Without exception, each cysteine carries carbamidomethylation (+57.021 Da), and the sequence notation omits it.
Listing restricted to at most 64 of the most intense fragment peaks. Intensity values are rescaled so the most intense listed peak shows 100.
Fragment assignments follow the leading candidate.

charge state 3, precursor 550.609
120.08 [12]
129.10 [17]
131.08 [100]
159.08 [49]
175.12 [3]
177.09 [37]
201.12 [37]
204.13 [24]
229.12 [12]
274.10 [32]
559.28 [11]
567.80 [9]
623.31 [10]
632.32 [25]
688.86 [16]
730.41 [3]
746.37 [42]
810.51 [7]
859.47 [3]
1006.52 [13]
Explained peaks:
204.13	y2 +GK
730.41	y6
859.47	y7 +E
1006.52	y8 +F
567.80	y9²⁺ +Q
632.32	y10²⁺ +E
688.86	y11²⁺ +L
746.37	y12²⁺ +D
159.08	b2 +SA
274.10	b3 +D
129.10	y1-H2O
559.28	y9-NH3²⁺
623.31	y10-H2O²⁺
131.08	a2
201.12	int DL-CO
229.12	int DL
120.08	imm. F
Possible identities: {"SADLEQFEQRLEGK": "near certain, 99%"}
Explained intensity: 90%
Cleavages seen: 8 of 13
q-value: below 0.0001
Protein match: Lon protease (lon-I, Q88MX5)
Position in protein: 283-296

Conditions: The sample was obtained from Pseudomonas putida KT2440. Sample details: strain: PaW85 (KT2440 isogenic); material: whole cells; genotype: truA deletion; medium: M9 glucose + casamino acids; time: mid-log phase. Digest: trypsin. Which instrument? LTQ Orbitrap XL.